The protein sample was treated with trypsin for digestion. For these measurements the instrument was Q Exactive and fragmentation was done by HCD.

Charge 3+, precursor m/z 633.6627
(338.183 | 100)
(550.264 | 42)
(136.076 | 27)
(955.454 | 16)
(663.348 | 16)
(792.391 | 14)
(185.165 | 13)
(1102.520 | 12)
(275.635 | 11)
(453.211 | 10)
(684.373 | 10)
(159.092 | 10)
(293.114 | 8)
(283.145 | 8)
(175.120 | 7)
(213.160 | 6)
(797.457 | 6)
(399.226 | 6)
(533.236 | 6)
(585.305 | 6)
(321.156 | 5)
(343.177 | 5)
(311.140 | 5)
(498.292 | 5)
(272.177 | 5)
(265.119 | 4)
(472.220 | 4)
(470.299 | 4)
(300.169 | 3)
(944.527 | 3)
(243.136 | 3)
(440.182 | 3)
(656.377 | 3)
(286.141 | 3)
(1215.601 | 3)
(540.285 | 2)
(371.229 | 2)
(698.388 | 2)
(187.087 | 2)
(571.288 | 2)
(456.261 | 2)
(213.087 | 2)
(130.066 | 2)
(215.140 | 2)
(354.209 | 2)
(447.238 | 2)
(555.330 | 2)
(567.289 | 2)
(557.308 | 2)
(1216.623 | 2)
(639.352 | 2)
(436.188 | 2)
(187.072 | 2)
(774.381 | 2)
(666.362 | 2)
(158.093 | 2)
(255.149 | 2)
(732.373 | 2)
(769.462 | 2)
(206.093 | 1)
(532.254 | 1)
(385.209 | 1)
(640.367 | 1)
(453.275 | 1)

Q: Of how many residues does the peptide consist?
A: The peptide is 15 residues long.

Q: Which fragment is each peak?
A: y1 = 175.120, y2 = 338.183, y3 = 453.211, y4 = 550.264, y4(2+) = 275.635, y5 = 663.348, y6 = 792.391, y7 = 955.454, y8 = 1102.520, y9 = 1215.601, b2 = 213.160, b4 = 399.226, b5 = 498.292, b6 = 684.373, b7 = 797.457, b8 = 944.527, y1-NH3 = 158.093, y2-NH3 = 321.156, y3-NH3 = 436.188, y4-H2O = 532.254, y4-NH3 = 533.236, y6-H2O = 774.381, b6-H2O = 666.362, a2 = 185.165, a4 = 371.229, a5 = 470.299, a6 = 656.377, a7 = 769.462, EG internal = 187.072, PN(deam) internal = 213.087, LE-CO internal = 215.140, LE internal = 243.136, YE-CO internal = 265.119, WI-CO internal = 272.177, FY-CO internal = 283.145, EGV internal = 286.141, YE internal = 293.114, WI internal = 300.169, FY internal = 311.140, GVW internal = 343.177, FYE internal = 440.182, WIF internal = 447.238, GVWI internal = 456.261, EGVW internal = 472.220, imm. Y = 136.076, imm. W = 159.092

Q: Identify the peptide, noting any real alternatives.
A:
1. VLEGVWIFYELPN(deam)YR (confidence 99%)